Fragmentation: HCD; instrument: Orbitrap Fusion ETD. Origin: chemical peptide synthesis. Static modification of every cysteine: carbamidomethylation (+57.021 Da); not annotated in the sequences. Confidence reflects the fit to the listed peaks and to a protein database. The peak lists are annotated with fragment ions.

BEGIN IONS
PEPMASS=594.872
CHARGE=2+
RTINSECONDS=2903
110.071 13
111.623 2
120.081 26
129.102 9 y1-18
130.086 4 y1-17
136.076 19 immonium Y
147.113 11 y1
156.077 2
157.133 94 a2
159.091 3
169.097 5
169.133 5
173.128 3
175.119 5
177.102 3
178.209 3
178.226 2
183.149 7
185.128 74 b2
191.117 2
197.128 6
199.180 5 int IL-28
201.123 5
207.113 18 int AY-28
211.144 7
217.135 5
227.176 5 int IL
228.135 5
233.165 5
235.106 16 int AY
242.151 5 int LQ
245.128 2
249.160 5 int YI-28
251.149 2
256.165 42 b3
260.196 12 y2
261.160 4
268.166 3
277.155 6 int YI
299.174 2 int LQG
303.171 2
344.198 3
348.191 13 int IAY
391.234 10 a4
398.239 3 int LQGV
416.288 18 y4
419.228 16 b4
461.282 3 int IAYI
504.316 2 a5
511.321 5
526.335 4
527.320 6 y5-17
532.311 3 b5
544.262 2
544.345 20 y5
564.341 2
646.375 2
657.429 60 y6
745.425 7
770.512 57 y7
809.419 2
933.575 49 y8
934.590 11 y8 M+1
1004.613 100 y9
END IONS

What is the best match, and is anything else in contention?
AIAYILQGVLK
Confidence: 0.99
Other candidates: none found

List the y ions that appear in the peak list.
y1, y2, y4, y5, y6, y7, y8 and y9.

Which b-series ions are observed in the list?
b2, b3, b4 and b5.